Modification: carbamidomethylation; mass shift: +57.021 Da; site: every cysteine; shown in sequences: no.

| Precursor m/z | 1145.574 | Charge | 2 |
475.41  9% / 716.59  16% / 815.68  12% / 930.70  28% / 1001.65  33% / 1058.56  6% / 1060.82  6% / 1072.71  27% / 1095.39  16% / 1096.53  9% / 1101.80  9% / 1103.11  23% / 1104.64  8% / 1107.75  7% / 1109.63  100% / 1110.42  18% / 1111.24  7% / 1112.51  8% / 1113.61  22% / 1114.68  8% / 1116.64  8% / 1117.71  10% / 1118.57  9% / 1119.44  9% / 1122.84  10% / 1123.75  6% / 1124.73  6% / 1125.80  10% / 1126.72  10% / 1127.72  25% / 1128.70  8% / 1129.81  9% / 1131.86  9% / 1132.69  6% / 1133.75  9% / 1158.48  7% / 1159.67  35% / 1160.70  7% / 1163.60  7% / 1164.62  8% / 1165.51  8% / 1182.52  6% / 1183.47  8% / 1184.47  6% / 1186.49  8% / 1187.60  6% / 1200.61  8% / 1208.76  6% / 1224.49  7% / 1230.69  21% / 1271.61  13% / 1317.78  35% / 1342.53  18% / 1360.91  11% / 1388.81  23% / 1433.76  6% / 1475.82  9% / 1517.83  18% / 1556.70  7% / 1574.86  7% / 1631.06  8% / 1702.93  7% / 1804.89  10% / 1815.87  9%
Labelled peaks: 475.41 = y4, 716.59 = y6, 815.68 = y7, 930.70 = y8, 1001.65 = y9, 1072.71 = y10, 1113.61 = b11-H2O, 1114.68 = b11-H2O isotope, 1159.67 = y11, 1160.70 = y11 isotope, 1200.61 = b12-H2O, 1230.69 = y12, 1271.61 = b13-H2O, 1317.78 = y13, 1388.81 = y14, 1475.82 = b15, 1517.83 = y15, 1556.70 = b16-H2O, 1574.86 = b16, 1631.06 = y16, 1702.93 = b17, 1804.89 = y18, 1815.87 = b18
Potential peptides:
- ENELSSLEASASAADVQISQIK (prob. 99%)
Molecular formula: C95H160N26O39
Theoretical neutral mass: 2289.1336 Da
Explained intensity: 44%
Cleavages seen: 14 of 21
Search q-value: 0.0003
Protein's organism: Mus musculus

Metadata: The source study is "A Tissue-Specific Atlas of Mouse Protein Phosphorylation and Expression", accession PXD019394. The origin of the sample is Mus musculus. The sample: run type: fraction series; material: brain; extract: whole proteome, in-gel tryptic digest; fraction: 1. Enzyme: trypsin. For these measurements the instrument was LTQ Orbitrap and fragmentation was done by CID. Fragment m/z values are accurate only to about 0.5.